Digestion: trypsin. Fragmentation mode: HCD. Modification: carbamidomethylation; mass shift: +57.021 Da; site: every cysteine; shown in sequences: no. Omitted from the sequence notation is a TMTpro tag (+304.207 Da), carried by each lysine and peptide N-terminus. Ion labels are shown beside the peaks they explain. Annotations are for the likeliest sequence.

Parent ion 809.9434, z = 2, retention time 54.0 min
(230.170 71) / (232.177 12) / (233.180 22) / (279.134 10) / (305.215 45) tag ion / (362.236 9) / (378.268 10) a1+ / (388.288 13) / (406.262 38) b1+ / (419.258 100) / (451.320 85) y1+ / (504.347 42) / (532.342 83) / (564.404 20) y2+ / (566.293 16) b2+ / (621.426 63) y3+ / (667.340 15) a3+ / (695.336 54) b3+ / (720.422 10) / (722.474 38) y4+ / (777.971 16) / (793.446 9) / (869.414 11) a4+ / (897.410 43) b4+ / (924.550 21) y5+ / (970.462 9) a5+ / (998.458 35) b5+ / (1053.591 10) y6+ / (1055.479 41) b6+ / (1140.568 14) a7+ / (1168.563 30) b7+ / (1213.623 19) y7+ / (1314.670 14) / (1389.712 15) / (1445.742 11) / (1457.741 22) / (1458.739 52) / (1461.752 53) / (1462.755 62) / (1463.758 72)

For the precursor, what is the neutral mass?
First m/z − 1.00728, then × 2: 1617.872 Da.

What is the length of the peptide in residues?
It has 8 residues.

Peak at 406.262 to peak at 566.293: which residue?
A residue mass of 160.031, that of cysteine (C) with carbamidomethylation, matches the observed gap of 160.031.

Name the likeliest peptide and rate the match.
TCEW[Oxidation]TGLK (confidence 0.90)